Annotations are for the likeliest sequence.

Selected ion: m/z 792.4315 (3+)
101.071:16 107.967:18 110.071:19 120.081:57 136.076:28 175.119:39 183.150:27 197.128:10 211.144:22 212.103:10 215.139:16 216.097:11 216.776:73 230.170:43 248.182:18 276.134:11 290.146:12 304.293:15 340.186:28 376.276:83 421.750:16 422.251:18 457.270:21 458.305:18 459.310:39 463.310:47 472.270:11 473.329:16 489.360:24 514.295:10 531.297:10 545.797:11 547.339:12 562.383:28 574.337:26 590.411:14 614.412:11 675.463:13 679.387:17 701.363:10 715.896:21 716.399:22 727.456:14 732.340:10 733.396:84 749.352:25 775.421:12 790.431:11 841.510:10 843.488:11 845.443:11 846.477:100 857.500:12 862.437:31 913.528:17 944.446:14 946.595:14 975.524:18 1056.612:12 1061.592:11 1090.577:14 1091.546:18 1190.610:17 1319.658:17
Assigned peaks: immonium Q at 101.071 | y1 at 175.119 | tag ion at 230.170 | y2 at 290.146 | int. PIE at 340.186 | y4 at 531.297 | y5-NH3 at 732.340 | b5 at 733.396 | y5 at 749.352 | b6 at 846.477 | y6 at 862.437 | y7 at 975.524 | b8 at 1056.612 | y9 at 1190.610 | y10 at 1319.658
Ranked matches: {"[+229.1629]-TSTVDLPIESQLLW[+31.9898]QLDR": 0.90}
Mods: a TMT 6/10/11-plex tag on the N-terminus and dioxidation on W14
Calculated monoisotopic mass: 2374.2583 Da
Error: +6.0 ppm
Matched intensity: 32%
Measured neutral mass: 2374.273 Da
Residues whose order the peaks leave open: T1-D5, P7-I8, S10-Q11, Q15-L16

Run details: This sample is of Rattus norvegicus origin. Sample details: material: adenohypophysis; multiplexed conditions: negative control and GnRH (gonadorelin) treated. The peptides come from proteins digested with trypsin. Fragmentation: HCD; instrument: Q Exactive HF.